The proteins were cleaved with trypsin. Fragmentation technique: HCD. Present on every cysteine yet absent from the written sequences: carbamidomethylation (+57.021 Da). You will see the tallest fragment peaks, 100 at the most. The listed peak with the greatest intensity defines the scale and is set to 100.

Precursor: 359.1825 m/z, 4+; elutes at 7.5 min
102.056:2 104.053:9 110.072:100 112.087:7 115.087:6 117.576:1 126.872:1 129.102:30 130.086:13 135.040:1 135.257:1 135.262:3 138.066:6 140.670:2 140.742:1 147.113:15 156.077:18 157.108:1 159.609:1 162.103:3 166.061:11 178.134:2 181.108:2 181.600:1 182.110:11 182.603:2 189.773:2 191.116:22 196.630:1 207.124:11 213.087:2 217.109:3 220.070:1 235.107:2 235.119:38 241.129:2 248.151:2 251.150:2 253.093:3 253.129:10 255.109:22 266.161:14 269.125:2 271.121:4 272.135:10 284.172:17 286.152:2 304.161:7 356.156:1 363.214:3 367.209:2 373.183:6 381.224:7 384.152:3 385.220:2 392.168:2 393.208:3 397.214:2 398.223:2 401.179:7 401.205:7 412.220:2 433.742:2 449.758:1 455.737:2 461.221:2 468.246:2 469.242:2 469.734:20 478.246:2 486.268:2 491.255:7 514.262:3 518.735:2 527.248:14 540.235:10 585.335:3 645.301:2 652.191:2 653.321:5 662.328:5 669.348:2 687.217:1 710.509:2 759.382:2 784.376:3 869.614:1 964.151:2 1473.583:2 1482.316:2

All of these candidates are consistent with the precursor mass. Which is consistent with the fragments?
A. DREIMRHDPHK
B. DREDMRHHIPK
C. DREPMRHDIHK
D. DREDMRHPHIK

DREIMRHDPHK, listed as A. Ion matches (b and y): 11 for A, 3 for B, 4 for C and 3 for D.

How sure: firm, 99%
Interpreted peaks:
Imm-E: 102.06
Imm-M: 104.05
Imm-H: 110.07
Imm-R-NH3: 112.09
y1-H2O: 129.10
y1-NH3: 130.09
y1: 147.11
y3-NH3²⁺: 182.60
y3²⁺: 191.12
int(PH-CO): 207.12
int(DP): 213.09
int(PH): 235.12
int(HD): 253.09
b2-NH3: 255.11
y2-H2O: 266.16
b2: 272.14
y2: 284.17
int(RE): 286.15
y3-H2O: 363.21
a3: 373.18
y3: 381.22
b3-NH3: 384.15
b3: 401.18
b6²⁺: 401.21
b7-NH3²⁺: 461.22
b7²⁺: 469.73
y4-H2O: 478.25
a4: 486.27
b4: 514.26
b8-NH3²⁺: 518.74
b8²⁺: 527.25
int(MRHD): 540.24
b5: 645.30
b6-NH3: 784.38